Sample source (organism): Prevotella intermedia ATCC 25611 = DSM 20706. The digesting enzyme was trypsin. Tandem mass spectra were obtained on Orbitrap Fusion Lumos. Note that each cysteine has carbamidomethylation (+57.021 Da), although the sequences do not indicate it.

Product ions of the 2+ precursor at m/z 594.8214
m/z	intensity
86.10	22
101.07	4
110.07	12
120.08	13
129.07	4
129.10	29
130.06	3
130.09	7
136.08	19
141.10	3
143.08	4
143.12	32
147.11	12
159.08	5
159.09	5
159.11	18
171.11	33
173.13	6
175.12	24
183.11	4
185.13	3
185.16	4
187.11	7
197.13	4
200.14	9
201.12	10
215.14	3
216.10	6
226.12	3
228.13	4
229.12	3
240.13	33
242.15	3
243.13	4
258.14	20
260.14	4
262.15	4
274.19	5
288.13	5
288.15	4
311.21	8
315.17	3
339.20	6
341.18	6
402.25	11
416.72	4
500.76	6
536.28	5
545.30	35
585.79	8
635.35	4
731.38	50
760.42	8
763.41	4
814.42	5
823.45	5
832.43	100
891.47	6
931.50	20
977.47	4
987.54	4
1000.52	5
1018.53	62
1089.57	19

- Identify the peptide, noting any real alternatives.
  VASVTWE[+14.0157]QVR - 90%

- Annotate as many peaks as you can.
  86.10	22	none
101.07	4	imm. Q
110.07	12	none
120.08	13	none
129.07	4	none
129.10	29	none
130.06	3	none
130.09	7	none
136.08	19	none
141.10	3	none
143.08	4	none
143.12	32	a2
147.11	12	none
159.08	5	internal-AS
159.09	5	imm. W
159.11	18	internal-SV-CO
171.11	33	b2
173.13	6	internal-VT-CO
175.12	24	y1
183.11	4	internal-VT-H2O
185.13	3	none
185.16	4	none
187.11	7	internal-SV
197.13	4	none
200.14	9	internal-QV-CO
201.12	10	internal-VT
215.14	3	none
216.10	6	none
226.12	3	none
228.13	4	internal-QV
229.12	3	none
240.13	33	b3-H2O
242.15	3	none
243.13	4	none
258.14	20	b3
260.14	4	internal-TW-CO
262.15	4	none
274.19	5	y2
288.13	5	internal-TW
288.15	4	internal-SVT
311.21	8	none
315.17	3	none
339.20	6	b4-H2O
341.18	6	none
402.25	11	y3
416.72	4	y6++
500.76	6	y8-H2O++
536.28	5	y9-H2O++
545.30	35	y4
585.79	8	none
635.35	4	none
731.38	50	y5
760.42	8	none
763.41	4	none
814.42	5	y6-H2O
823.45	5	none
832.43	100	y6
891.47	6	none
931.50	20	y7
977.47	4	none
987.54	4	none
1000.52	5	y8-H2O
1018.53	62	y8
1089.57	19	y9

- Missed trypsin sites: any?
  No.